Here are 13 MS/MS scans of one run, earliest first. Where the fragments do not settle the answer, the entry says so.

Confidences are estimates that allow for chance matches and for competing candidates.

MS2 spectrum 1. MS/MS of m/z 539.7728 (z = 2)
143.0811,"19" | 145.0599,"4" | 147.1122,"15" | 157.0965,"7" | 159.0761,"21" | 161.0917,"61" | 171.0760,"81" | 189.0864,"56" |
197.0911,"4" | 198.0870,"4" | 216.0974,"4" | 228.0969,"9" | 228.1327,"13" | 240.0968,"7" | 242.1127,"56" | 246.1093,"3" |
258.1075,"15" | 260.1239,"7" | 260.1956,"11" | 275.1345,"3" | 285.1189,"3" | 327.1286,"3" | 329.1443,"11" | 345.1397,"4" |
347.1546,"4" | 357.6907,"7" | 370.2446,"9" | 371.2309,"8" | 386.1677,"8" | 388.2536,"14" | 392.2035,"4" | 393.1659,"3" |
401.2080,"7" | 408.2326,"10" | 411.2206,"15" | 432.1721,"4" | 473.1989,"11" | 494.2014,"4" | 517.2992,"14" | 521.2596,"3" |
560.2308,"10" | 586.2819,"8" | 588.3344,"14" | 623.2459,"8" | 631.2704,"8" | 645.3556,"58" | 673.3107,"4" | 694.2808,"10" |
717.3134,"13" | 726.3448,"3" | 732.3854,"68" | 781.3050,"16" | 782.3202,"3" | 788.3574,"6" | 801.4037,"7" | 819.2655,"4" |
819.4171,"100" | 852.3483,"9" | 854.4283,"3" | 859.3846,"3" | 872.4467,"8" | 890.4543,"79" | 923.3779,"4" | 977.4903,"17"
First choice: TSASSGAEQIK
Confidence: 99%
Molecular formula: C43H75N13O19 | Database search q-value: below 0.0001 | Observed mass: 1077.531 Da
What each peak is:
* 819.4171 = y8
* 171.0760 = b2-H2O
* 890.4543 = y9
* 732.3854 = y7
* 161.0917 = a2
* 645.3556 = y6
* 242.1127 = b3-H2O
* 189.0864 = b2
* 159.0761 = internal-SA
* 977.4903 = y10
* 258.1075 = internal-EQ
* 147.1122 = y1
* 517.2992 = y4
* 388.2536 = y3
* 588.3344 = y5
* 329.1443 = b4-H2O
* 473.1989 = b6-H2O
* 260.1956 = y2
* 228.0969 = internal-SAS-H2O
* 370.2446 = y3-H2O
* 872.4467 = y9-H2O
* 371.2309 = y3-NH3
* 386.1677 = internal-GAEQ
* 801.4037 = y8-H2O
* 240.0968 = internal-EQ-H2O
* 260.1239 = b3
* 401.2080 = y8-H2O++
* 357.6907 = y7-H2O++
* 198.0870 = internal-SGA-H2O
* 347.1546 = b4
* 345.1397 = internal-SGAE
* 145.0599 = internal-SG
* 216.0974 = internal-SGA
* 246.1093 = internal-SAS
Likely co-fragmented peptide: GVAASAEGM[Oxidation]DR/2 at m/z 540.24, with b2 157.0965, b3 228.1327, y4 494.2014, b7 586.2819, y5 623.2459, y6 694.2808, y8 852.3483

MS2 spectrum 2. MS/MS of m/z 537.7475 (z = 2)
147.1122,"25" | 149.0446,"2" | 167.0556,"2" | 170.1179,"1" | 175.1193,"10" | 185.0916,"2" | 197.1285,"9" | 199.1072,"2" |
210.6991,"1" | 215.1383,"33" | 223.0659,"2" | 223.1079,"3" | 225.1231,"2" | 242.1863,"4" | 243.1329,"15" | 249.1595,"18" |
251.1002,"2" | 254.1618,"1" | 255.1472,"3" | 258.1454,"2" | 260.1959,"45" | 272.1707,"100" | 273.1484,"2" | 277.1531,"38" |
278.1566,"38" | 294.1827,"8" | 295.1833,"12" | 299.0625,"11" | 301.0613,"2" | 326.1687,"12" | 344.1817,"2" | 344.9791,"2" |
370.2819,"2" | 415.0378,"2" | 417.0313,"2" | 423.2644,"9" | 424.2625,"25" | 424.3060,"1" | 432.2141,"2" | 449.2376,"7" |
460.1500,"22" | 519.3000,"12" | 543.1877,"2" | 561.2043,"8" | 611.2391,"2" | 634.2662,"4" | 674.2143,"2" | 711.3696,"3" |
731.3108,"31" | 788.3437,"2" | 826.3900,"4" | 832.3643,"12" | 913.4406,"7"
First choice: EITPSC[Carbamidomethyl]DPR
Confidence: 99%
Molecular formula: C43H71N13O17S | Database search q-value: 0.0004 | Observed mass: 1073.480 Da
What each peak is:
* 272.1707 = y2
* 215.1383 = a2
* 731.3108 = y6
* 460.1500 = internal-PSC[Carbamidomethyl]D
* 243.1329 = b2
* 326.1687 = b3-H2O
* 832.3643 = y7
* 175.1193 = y1
* 634.2662 = y5
* 255.1472 = y2-NH3
* 225.1231 = b2-H2O
* 344.1817 = b3
* 254.1618 = y2-H2O

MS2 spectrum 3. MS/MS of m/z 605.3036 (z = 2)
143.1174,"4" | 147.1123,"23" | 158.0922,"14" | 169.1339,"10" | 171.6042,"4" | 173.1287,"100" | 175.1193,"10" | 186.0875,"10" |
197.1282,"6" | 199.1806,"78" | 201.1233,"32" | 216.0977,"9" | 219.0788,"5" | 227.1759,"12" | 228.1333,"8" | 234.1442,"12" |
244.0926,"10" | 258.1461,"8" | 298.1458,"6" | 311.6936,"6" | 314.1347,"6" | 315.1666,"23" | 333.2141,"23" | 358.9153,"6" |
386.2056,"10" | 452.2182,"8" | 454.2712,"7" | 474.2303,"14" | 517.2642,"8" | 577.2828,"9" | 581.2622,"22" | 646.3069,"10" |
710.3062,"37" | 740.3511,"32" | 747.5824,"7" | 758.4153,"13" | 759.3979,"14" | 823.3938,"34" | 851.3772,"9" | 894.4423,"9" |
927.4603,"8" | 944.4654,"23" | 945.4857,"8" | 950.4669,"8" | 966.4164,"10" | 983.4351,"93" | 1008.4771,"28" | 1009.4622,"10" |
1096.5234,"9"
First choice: LINEYDESVK
Confidence: 99%
Molecular formula: C53H84N12O20 | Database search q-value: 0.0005 | Observed mass: 1208.593 Da
What each peak is:
* 983.4351 = y8
* 199.1806 = a2
* 740.3511 = y6
* 147.1123 = y1
* 333.2141 = y3
* 227.1759 = b2
* 966.4164 = y8-NH3
* 1096.5234 = y9
* 851.3772 = y7-H2O
* 577.2828 = y5

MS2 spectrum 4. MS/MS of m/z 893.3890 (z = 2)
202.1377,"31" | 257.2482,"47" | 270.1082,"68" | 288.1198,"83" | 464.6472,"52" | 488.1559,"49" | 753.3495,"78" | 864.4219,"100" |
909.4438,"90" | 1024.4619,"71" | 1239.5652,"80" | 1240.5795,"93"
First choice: DTAMQNTDGVTNEAYR
Confidence: 90%
Molecular formula: C71H112N22O30S | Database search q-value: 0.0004 | Observed mass: 1784.763 Da
What each peak is:
* 909.4438 = y8
* 288.1198 = b3
* 1239.5652 = y11
* 753.3495 = y6
* 1024.4619 = y9
* 270.1082 = b3-H2O

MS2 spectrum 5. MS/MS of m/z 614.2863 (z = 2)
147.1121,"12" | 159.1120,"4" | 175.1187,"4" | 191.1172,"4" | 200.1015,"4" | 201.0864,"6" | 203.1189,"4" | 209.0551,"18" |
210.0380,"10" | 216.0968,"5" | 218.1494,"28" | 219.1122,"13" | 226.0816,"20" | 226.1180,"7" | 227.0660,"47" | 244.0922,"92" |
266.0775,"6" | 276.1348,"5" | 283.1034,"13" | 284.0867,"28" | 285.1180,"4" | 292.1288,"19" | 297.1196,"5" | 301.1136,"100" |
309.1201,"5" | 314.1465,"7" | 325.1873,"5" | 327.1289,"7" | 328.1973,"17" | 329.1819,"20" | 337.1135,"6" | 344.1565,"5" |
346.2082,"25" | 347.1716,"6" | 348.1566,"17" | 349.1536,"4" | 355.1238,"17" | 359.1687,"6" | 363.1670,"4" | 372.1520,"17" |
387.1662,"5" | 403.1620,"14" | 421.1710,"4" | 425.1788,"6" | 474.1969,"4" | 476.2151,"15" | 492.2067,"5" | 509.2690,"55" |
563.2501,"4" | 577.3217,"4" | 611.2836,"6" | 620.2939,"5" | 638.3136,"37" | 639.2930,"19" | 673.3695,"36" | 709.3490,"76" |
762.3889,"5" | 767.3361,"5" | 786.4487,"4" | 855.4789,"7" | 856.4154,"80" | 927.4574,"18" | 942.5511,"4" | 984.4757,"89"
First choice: DQGAFAEYQAK
Confidence: 99%
Molecular formula: C54H78N14O19 | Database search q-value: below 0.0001 | Observed mass: 1226.558 Da
What each peak is:
* 301.1136 = b3
* 244.0922 = b2
* 984.4757 = y9
* 856.4154 = y7
* 709.3490 = y6
* 509.2690 = y4
* 227.0660 = b2-NH3
* 638.3136 = y5
* 284.0867 = b3-NH3
* 218.1494 = y2
* 346.2082 = y3
* 226.0816 = b2-H2O
* 329.1819 = y3-NH3
* 292.1288 = internal-YQ
* 927.4574 = y8
* 328.1973 = y3-H2O
* 348.1566 = internal-FAE
* 355.1238 = b4-NH3
* 372.1520 = b4
* 403.1620 = internal-EYQ-H2O
* 283.1034 = b3-H2O
* 219.1122 = internal-AF
* 147.1121 = y1
* 201.0864 = internal-AE
* 347.1716 = internal-GAFA
* 216.0968 = a2
* 344.1565 = a4
* 492.2067 = internal-AEYQ
* 276.1348 = internal-GAF
* 191.1172 = internal-AF-CO
* 200.1015 = internal-QA
* 363.1670 = internal-YQA
* 421.1710 = internal-EYQ

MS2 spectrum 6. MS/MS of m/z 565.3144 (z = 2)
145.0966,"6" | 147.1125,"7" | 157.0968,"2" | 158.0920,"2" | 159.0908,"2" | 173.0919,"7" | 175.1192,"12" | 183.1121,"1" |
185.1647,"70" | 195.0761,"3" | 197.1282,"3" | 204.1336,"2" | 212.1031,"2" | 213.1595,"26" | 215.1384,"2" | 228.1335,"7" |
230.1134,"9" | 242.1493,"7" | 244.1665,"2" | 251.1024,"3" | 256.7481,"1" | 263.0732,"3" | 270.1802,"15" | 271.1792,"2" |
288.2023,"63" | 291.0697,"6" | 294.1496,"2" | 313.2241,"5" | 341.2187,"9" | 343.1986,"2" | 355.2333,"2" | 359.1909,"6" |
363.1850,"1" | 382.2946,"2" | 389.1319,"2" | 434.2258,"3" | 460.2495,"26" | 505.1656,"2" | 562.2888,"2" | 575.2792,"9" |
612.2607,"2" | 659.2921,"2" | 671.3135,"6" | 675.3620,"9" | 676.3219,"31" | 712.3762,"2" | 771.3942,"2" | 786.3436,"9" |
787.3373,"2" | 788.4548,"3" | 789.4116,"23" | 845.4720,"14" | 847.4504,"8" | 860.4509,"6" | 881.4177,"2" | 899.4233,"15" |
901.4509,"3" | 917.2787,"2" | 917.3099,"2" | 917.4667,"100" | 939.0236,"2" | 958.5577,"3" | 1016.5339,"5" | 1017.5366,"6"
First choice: LVGALTDGDIR
Confidence: 99%
Molecular formula: C48H84N14O17 | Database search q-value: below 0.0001 | Observed mass: 1128.614 Da
What each peak is:
* 917.4667 = y9
* 185.1647 = a2
* 288.2023 = y2
* 676.3219 = y6
* 460.2495 = y4
* 213.1595 = b2
* 789.4116 = y7
* 270.1802 = b3
* 175.1192 = y1
* 575.2792 = y5
* 341.2187 = b4
* 228.1335 = internal-VGA
* 242.1493 = internal-GAL
* 860.4509 = y8
* 1017.5366 = y10 isotope
* 1016.5339 = y10
* 313.2241 = a4
* 197.1282 = internal-LT-H2O
* 343.1986 = internal-GALT
* 389.1319 = internal-TDGD
* 271.1792 = y2-NH3
* 771.3942 = y7-H2O
* 659.2921 = y6-NH3
* 157.0968 = internal-VG
* 158.0920 = y1-NH3
* 215.1384 = internal-LT

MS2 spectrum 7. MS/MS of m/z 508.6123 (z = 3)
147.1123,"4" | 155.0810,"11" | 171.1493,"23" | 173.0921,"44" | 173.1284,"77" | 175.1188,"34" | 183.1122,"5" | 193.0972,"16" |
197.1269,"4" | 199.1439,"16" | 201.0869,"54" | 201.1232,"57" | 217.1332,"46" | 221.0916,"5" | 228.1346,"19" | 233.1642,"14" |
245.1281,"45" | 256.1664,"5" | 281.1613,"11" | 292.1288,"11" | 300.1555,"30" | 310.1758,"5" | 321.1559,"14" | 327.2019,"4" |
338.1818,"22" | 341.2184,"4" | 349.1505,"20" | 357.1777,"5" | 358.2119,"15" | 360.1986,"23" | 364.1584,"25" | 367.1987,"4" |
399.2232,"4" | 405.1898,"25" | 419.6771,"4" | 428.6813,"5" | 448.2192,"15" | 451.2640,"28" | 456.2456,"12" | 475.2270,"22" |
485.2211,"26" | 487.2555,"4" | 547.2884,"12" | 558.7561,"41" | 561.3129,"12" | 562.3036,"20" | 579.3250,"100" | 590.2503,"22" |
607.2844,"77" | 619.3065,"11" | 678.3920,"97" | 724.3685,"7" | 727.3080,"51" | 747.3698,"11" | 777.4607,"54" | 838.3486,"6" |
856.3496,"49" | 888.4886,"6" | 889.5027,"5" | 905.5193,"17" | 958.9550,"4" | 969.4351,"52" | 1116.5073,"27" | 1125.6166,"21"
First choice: AEVVGYQVVQIYR
Confidence: 99%
Molecular formula: C70H110N18O20 | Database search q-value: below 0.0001 | Observed mass: 1522.815 Da
What each peak is:
* 579.3250 = y4
* 678.3920 = y5
* 201.0869 = b2
* 777.4607 = y6
* 173.0921 = a2
* 175.1188 = y1
* 300.1555 = b3
* 451.2640 = y3
* 338.1818 = y2
* 349.1505 = internal-GYQ
* 562.3036 = y4-NH3
* 905.5193 = y7
* 448.2192 = internal-VGYQ
* 321.1559 = y2-NH3
* 456.2456 = b5
* 561.3129 = y4-H2O
* 619.3065 = b6
* 747.3698 = b7
* 888.4886 = y7-NH3
* 256.1664 = internal-VVG
* 399.2232 = b4
* 341.2184 = internal-VQI
* 327.2019 = internal-QVV

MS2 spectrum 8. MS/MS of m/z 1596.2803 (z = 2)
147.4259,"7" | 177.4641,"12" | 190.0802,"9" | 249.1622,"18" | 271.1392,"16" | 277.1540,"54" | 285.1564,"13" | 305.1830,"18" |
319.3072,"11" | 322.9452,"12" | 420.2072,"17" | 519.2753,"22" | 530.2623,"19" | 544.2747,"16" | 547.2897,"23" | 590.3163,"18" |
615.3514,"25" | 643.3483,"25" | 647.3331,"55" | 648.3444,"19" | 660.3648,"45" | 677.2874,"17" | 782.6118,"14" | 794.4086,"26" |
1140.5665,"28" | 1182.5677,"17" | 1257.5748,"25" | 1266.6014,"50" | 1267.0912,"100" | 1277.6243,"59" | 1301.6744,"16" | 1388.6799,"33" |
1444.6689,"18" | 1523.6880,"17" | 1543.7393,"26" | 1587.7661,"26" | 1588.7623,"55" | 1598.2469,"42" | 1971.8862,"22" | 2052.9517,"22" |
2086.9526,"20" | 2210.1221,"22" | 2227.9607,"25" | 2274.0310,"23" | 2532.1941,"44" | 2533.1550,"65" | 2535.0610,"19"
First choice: LYVGNLPYSVDDEALHQHFAQFGAVDSAK
Confidence: 90%
Molecular formula: C145H211N37O45 | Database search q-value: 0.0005 | Observed mass: 3190.546 Da
What each peak is:
* 1277.6243 = y12
* 647.3331 = y7
* 277.1540 = b2
* 1266.6014 = y23++
* 660.3648 = b6
* 2532.1941 = y23
* 1388.6799 = y13-NH3
* 1140.5665 = y11
* 1587.7661 = precursor-NH3++
* 794.4086 = y8
* 1257.5748 = y23-H2O++
* 643.3483 = b6-NH3
* 547.2897 = b5
* 519.2753 = y5
* 530.2623 = b5-NH3
* 305.1830 = y3
* 249.1622 = a2
* 590.3163 = y6
* 420.2072 = y4
* 271.1392 = internal-VGN
* 285.1564 = internal-GNL

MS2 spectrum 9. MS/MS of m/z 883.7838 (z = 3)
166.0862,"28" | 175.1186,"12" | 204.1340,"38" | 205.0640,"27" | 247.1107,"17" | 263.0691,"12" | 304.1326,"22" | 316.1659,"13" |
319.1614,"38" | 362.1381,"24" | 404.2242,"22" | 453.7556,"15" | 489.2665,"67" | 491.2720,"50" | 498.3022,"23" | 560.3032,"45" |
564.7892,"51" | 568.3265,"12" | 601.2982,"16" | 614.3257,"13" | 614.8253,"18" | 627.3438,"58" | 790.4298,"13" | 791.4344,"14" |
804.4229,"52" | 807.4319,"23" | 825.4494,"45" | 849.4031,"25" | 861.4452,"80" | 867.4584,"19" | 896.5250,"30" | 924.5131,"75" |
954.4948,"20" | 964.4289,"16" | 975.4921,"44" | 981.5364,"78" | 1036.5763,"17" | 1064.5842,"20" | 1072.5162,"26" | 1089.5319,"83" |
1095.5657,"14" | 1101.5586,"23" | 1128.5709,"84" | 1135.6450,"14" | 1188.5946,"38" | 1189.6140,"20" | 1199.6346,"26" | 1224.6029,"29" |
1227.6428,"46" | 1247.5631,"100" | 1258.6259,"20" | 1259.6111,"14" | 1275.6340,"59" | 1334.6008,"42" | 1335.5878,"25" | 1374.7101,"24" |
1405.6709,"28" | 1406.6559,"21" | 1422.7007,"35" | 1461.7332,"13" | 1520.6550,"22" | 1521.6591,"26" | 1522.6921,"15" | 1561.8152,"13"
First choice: IRVEEPTVGM[Oxidation]VFSVNNGPFAGLDGK
Confidence: 99%
Molecular formula: C117H185N31O37S | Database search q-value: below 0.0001 | Observed mass: 2648.330 Da
What each peak is:
* 1128.5709 = b10
* 1089.5319 = y11
* 861.4452 = y9
* 981.5364 = b9
* 924.5131 = b8
* 489.2665 = y5
* 1275.6340 = y13
* 627.3438 = b5
* 804.4229 = y8
* 564.7892 = b10++
* 491.2720 = b9++
* 1227.6428 = b11
* 560.3032 = y6
* 825.4494 = b7
* 975.4921 = y10
* 204.1340 = y2
* 319.1614 = y3
* 1188.5946 = y12
* 1422.7007 = y14
* 896.5250 = a8
* 1405.6709 = y14-NH3
* 205.0640 = internal-GM[Oxidation]
* 1374.7101 = b12
* 807.4319 = b7-H2O
* 498.3022 = b4
* 404.2242 = b7-H2O++
* 304.1326 = internal-VGM[Oxidation]
* 614.8253 = b11++ isotope
* 247.1107 = internal-M[Oxidation]V
* 601.2982 = internal-PTVGM[Oxidation]V
* 453.7556 = b8-H2O++
* 1259.6111 = y24-H2O++
* 316.1659 = internal-PFA
* 614.3257 = b11++
* 1461.7332 = b13

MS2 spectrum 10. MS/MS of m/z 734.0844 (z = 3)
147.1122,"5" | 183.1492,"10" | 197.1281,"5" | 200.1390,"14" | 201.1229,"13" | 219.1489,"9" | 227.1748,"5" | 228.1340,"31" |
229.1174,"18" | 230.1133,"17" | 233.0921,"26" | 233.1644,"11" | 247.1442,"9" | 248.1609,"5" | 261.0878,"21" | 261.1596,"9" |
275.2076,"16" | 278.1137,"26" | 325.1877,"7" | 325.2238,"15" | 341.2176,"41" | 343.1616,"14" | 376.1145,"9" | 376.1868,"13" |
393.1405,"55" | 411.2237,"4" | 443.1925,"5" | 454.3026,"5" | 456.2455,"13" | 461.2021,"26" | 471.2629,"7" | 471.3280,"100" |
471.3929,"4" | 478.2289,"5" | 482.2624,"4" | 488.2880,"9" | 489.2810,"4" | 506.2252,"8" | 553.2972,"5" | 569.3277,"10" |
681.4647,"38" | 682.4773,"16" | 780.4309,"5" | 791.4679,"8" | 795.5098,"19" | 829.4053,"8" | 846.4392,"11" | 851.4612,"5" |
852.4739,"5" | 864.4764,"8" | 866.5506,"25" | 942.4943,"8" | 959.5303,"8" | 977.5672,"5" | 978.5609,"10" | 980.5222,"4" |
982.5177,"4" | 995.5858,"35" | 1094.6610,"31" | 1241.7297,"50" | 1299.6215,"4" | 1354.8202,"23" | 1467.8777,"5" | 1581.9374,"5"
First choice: YNDLINLLFVEANPIPVKK
Confidence: 99%
Molecular formula: C104H166N24O28 | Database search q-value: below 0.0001 | Observed mass: 2199.231 Da
What each peak is:
* 471.3280 = y4
* 393.1405 = b3
* 1241.7297 = y11
* 341.2176 = internal-LIN
* 681.4647 = y6
* 995.5858 = y9
* 1094.6610 = y10
* 228.1340 = internal-IN
* 278.1137 = b2
* 866.5506 = y8
* 1354.8202 = y12
* 261.0878 = b2-NH3
* 795.5098 = y7
* 229.1174 = internal-DL
* 275.2076 = y2
* 325.2238 = internal-PVK
* 200.1390 = internal-IN-CO
* 343.1616 = internal-NDL
* 201.1229 = internal-DL-CO
* 456.2455 = internal-NDLI
* 376.1868 = internal-FVE
* 233.1644 = internal-LF-CO
* 846.4392 = b7
* 978.5609 = y9-NH3
* 376.1145 = b3-NH3
* 219.1489 = internal-FV-CO
* 488.2880 = internal-NLLF
* 261.1596 = internal-LF
* 247.1442 = internal-FV
* 829.4053 = b7-NH3
* 506.2252 = b4
* 791.4679 = y14++
* 942.4943 = b8-NH3
* 959.5303 = b8
* 325.1877 = internal-NPI
* 977.5672 = y9-H2O
* 454.3026 = y4-NH3
* 147.1122 = y1
* 197.1281 = internal-PV
* 1581.9374 = y14
* 227.1748 = internal-LI
* 478.2289 = a4
* 1467.8777 = y13
Likely co-fragmented peptide: TQFVGGPIVGEMEANLAAYTK/3 at m/z 732.70, with b2 230.1133, y2 248.1609, y3 411.2237, y4 482.2624, y5 553.2972, y7 780.4309, y8 851.4612

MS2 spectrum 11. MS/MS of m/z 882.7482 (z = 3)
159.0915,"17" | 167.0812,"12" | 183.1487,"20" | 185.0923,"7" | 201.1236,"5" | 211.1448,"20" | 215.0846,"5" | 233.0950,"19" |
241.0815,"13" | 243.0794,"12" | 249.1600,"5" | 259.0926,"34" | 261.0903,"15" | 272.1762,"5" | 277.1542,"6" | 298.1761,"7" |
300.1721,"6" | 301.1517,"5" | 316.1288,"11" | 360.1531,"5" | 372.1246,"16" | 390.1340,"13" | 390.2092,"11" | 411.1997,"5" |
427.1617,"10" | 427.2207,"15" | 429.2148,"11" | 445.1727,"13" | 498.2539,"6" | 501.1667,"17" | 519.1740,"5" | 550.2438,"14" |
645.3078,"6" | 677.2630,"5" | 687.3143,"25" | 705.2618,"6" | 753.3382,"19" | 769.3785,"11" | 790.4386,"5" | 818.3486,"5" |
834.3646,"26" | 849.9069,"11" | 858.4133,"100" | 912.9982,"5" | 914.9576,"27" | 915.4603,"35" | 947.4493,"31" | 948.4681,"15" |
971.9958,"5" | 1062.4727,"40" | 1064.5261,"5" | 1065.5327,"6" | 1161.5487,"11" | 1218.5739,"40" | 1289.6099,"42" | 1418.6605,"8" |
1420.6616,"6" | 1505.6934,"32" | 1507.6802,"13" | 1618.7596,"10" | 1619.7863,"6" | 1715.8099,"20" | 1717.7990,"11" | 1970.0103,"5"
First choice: EMEEWLLPLSEAGVDIFHC[Carbamidomethyl]SQR
Confidence: 99%
Molecular formula: C116H176N30O37S2 | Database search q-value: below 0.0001 | Observed mass: 2645.223 Da
What each peak is:
* 858.4133 = y15++
* 1289.6099 = y11
* 1062.4727 = y8
* 1218.5739 = y10
* 915.4603 = y16++ isotope
* 259.0926 = internal-EE
* 1505.6934 = y13
* 947.4493 = y7
* 914.9576 = y16++
* 834.3646 = y6
* 1715.8099 = y15
* 211.1448 = internal-LP
* 183.1487 = internal-LP-CO
* 753.3382 = y13++
* 233.0950 = a2
* 159.0915 = immonium W
* 501.1667 = b4-H2O
* 372.1246 = b3-H2O
* 427.2207 = internal-PLSE
* 261.0903 = b2
* 550.2438 = y4
* 390.1340 = b3
* 241.0815 = internal-EE-H2O
* 445.1727 = internal-EEW
* 243.0794 = b2-H2O
* 316.1288 = internal-EW
* 429.2148 = internal-EWL
* 849.9069 = y15-NH3++
* 390.2092 = y3
* 1161.5487 = y9
* 1618.7596 = y14
* 427.1617 = internal-EEW-H2O
* 1418.6605 = y12
* 298.1761 = internal-PLS
* 300.1721 = internal-WL
* 645.3078 = y11++
* 498.2539 = internal-PLSEA
* 705.2618 = b5
* 519.1740 = b4
* 201.1236 = internal-LS
* 1064.5261 = y18++
* 818.3486 = b6
* 677.2630 = a5
* 272.1762 = internal-WL-CO

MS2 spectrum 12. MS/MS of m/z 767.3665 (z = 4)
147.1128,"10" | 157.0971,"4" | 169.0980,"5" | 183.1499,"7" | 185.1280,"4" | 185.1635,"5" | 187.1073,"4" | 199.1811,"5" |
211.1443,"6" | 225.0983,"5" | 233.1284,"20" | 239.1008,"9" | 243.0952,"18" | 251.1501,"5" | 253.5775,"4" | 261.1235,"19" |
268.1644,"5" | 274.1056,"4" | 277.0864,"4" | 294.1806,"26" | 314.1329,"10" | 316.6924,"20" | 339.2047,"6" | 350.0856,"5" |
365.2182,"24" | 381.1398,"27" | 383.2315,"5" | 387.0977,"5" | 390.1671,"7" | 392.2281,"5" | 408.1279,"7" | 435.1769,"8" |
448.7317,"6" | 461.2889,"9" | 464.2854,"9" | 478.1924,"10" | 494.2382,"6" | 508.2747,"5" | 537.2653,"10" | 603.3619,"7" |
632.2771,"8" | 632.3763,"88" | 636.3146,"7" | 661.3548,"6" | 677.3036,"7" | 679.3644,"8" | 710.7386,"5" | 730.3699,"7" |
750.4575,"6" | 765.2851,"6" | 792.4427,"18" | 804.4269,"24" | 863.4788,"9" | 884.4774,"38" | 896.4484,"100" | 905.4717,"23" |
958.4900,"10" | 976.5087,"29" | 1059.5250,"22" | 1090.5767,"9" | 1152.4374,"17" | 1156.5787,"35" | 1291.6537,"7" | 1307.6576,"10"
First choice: GVMM[Oxidation]ELEDC[Carbamidomethyl]AFPLLHSMIATGDPAVAFK
Confidence: 65%
Competing matches: GVM[Oxidation]MELEDC[Carbamidomethyl]AFPLLHSMIATGDPAVAFK 35%
Localization is not certain.
Observed mass: 3065.437 Da
What each peak is for the first candidate:
* 632.3763 = y6
* 884.4774 = y17++
* 976.5087 = y10
* 294.1806 = y2
* 365.2182 = y3
* 804.4269 = y8
* 905.4717 = y9
* 316.6924 = y6++
* 1152.4374 = b10
* 958.4900 = y10-H2O
* 1307.6576 = y13
* 147.1128 = y1
* 461.2889 = internal-PLLH
* 464.2854 = y4
* 679.3644 = internal-PLLHSM
* 435.1769 = b4
* 677.3036 = b6
* 183.1499 = internal-PL-CO
* 730.3699 = y7-NH3
* 408.1279 = internal-MM[Oxidation]E
* 390.1671 = internal-M[Oxidation]EL
* 211.1443 = internal-PL
* 339.2047 = internal-PAVA
* 268.1644 = y5++
* 251.1501 = internal-LH
* 169.0980 = internal-PA
* 225.0983 = internal-HS
* 185.1280 = internal-IA
* 157.0971 = b2
* 274.1056 = internal-TGD
* 277.0864 = internal-M[Oxidation]E

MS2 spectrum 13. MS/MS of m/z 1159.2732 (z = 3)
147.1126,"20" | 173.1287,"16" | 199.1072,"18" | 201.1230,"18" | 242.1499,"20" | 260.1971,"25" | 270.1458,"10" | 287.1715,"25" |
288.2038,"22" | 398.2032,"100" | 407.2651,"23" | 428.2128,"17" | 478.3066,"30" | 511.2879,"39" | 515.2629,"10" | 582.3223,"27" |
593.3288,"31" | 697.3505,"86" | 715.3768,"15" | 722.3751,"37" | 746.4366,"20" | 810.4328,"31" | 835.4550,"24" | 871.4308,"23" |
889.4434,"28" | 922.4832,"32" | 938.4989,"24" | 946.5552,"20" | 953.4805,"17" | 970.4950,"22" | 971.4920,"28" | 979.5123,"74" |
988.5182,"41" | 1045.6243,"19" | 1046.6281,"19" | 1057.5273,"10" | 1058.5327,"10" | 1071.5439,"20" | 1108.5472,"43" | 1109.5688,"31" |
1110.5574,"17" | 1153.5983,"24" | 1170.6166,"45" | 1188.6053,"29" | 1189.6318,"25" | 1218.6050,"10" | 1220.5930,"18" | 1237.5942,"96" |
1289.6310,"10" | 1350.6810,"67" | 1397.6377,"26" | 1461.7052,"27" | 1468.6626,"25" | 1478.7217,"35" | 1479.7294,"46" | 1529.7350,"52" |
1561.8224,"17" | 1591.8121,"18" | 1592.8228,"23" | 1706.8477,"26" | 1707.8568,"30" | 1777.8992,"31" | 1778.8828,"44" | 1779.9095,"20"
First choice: TVGQFLNEVSIPTAQIADIQIEEGSLEDAFLK
Confidence: 90%
Molecular formula: C155H247N37O53 | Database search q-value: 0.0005 | Observed mass: 3474.798 Da
What each peak is:
* 398.2032 = internal-PTAQ
* 1237.5942 = y11
* 979.5123 = y9
* 1350.6810 = y12
* 1479.7294 = y13 isotope
* 1170.6166 = b11-H2O
* 1108.5472 = y10
* 988.5182 = b9
* 511.2879 = internal-PTAQI
* 722.3751 = y6
* 1478.7217 = y13
* 922.4832 = y8
* 593.3288 = y5
* 1777.8992 = y16
* 478.3066 = y4
* 1707.8568 = y15 isotope
* 1188.6053 = b11
* 971.4920 = b9-NH3
* 889.4434 = b8
* 1461.7052 = y13-NH3
* 582.3223 = internal-PTAQIA
* 1706.8477 = y15
* 260.1971 = y2
* 835.4550 = y7
* 1153.5983 = precursor-NH3+++
* 871.4308 = b8-H2O
* 1592.8228 = y14 isotope
* 407.2651 = y3
* 970.4950 = b9-H2O
* 147.1126 = y1
* 242.1499 = internal-QI
* 1591.8121 = y14
* 199.1072 = internal-PT
* 201.1230 = b2
* 428.2128 = internal-QIAD
* 173.1287 = a2
* 270.1458 = internal-PTA
* 1058.5327 = b10-NH3
* 1057.5273 = b10-H2O
* 515.2629 = b5-H2O

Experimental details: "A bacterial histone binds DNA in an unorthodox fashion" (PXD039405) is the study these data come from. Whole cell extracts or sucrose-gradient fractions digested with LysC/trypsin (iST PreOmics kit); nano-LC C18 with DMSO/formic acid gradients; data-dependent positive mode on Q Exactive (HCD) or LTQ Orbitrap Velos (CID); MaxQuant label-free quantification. Sample details: organism: Bdellovibrio bacteriovorus; material: cells; extract: whole cell extract; method: Q Exactive, HCD, 120 min gradient. The digest was prepared with trypsin. Ions fragmented via HCD.